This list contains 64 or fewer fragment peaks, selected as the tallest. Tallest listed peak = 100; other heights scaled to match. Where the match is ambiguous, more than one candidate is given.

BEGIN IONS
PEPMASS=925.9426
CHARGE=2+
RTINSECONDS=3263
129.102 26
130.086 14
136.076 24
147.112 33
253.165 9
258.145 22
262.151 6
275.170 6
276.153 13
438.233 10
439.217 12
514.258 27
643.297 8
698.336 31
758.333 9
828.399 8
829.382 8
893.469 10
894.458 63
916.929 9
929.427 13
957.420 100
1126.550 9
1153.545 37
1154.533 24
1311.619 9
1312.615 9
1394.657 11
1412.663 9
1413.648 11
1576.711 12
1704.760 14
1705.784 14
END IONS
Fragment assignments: 147.112 -> y1, 276.153 -> y2, 439.217 -> y3, 698.336 -> y6, 894.458 -> y8, 514.258 -> b4, 643.297 -> b5, 828.399 -> b7, 957.420 -> b8, 1153.545 -> b10, 1311.619 -> b12, 1412.663 -> b13, 1704.760 -> b15, 129.102 -> y1-H2O, 130.086 -> y1-NH3, 258.145 -> y2-H2O, 253.165 -> b2-NH3, 1394.657 -> b13-H2O, 929.427 -> a8, 916.929 -> parent-H2O^2, 136.076 -> immonium Y, 1312.615 -> b12 isotope
Rank 1: LREDENAEPVGTTYQ(deam)K - high
Formula: C78H123N21O31
Theoretical neutral mass: 1849.8694 Da
Precursor mass error: +0.7 ppm
Matched intensity: 81%
Neutral mass: 1849.871 Da

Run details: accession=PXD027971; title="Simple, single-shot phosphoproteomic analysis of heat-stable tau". Organisms in this study: Macaca mulatta and Rattus norvegicus. The sample: material: dorsolateral prefrontal cortex; time: 15.5 years of age; age group: young; extract: heat-stable fraction, total lysate (unenriched). The digest was prepared with trypsin. Data were collected on Q Exactive.